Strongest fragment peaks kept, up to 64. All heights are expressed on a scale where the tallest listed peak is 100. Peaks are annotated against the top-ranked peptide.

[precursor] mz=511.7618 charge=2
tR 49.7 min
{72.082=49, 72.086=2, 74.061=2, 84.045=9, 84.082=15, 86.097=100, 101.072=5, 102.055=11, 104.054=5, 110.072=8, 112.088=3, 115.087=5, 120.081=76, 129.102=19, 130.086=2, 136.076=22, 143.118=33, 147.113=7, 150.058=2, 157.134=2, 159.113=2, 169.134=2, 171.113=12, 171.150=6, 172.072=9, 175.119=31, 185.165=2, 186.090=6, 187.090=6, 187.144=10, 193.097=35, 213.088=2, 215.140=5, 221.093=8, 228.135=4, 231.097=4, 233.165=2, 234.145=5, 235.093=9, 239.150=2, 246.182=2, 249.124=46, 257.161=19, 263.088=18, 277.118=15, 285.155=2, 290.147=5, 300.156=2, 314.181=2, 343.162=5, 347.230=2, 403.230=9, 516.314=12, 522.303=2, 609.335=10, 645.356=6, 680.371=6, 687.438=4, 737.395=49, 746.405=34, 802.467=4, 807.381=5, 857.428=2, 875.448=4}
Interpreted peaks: 74.061 is immonium T, 84.045 is immonium E-H2O, 86.097 is immonium L/I, 102.055 is immonium E, 112.088 is immonium R-NH3, 120.081 is immonium F, 175.119 is y1+, 213.088 is int(ET-H2O), 231.097 is int(ET), 249.124 is a2+, 277.118 is b2+, 290.147 is y2+, 403.230 is y3+, 516.314 is y4+, 645.356 is y5+, 746.405 is y6+, 875.448 is y7+
Possible peptides:
- FETEILDR (confidence 0.99)
Modified residues: none | Chemical formula: C45H71N11O16 | Calculated mass: 1021.5080 Da | Precursor error: +1.0 ppm | Intensity explained: 46% | Backbone bonds with an ion: 7 of 7 | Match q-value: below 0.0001 | Residues whose order the peaks leave open: none

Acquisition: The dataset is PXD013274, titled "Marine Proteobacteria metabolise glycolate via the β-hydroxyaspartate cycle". The material is from Paracoccus denitrificans PD1222. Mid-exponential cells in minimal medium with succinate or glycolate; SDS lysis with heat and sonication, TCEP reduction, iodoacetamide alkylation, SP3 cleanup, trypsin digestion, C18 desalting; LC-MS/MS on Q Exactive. Sample details: strain: PD1222; material: cells; time: mid-exponential phase; extract: SDS lysate, tryptic peptides (SP3). Protease for the digest: trypsin. The peptides were measured on Q Exactive.